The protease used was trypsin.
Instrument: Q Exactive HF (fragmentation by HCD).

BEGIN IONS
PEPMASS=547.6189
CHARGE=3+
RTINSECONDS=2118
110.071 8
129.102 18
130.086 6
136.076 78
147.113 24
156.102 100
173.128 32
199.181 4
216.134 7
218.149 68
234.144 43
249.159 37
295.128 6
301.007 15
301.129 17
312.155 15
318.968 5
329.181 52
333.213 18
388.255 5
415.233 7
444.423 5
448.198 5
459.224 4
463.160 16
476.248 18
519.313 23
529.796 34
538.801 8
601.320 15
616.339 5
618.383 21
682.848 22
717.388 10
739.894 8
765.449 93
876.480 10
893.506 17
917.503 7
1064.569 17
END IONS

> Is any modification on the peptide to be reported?
Yes. On the peptide: lactylation on K6.

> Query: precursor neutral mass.
Multiplying (m/z − 1.00728) by 3 gives a neutral mass of 1639.835 Da.

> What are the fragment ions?
mz,ion
110.071,immonium H
129.102,y1-H2O
130.086,y1-NH3
136.076,immonium Y
147.113,y1
218.149,y2
249.159,a2
388.255,y4
448.198,int YHF
601.320,y10^2
616.339,y6
682.848,y11^2
717.388,y7
917.503,y8
1064.569,y9

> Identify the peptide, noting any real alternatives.
YLYHFK(lac)TNNGIAK (fairly confident, 90%)